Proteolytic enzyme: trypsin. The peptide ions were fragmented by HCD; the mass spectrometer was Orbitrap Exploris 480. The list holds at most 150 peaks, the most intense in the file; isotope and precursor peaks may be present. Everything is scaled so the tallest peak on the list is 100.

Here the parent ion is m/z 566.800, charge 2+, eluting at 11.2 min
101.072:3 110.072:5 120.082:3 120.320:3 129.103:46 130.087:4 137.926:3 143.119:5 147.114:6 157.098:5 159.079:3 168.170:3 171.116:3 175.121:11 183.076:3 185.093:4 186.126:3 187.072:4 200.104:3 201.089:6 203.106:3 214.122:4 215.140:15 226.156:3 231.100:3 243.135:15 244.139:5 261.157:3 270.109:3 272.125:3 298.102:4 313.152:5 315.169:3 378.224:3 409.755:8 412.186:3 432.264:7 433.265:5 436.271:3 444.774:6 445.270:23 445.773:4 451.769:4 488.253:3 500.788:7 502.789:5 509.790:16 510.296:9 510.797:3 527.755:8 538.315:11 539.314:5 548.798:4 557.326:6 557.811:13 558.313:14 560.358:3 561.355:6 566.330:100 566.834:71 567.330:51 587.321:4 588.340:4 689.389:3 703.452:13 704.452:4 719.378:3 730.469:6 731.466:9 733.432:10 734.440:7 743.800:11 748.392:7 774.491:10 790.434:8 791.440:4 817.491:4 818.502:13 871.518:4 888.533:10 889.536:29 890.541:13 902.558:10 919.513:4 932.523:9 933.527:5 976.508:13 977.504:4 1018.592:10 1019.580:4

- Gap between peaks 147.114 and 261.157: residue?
  That is a gap of 114.043, so it matches asparagine (N) (residue mass 114.043).

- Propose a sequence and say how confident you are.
  GVGETTDIVNK - 99%

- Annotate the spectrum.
  129.10 a2
130.09 y1-NH3
147.11 y1
157.10 b2
186.13 a3
214.12 b3
261.16 y2
588.34 y5
689.39 y6
790.43 y7
791.44 y7 13C
976.51 y9
977.50 y9 13C
Looks chimeric with: IEASGLKGSLR (2+), giving y1 175.12, b2 243.14, y4 432.26, y5 560.36, y8 817.49, y9 888.53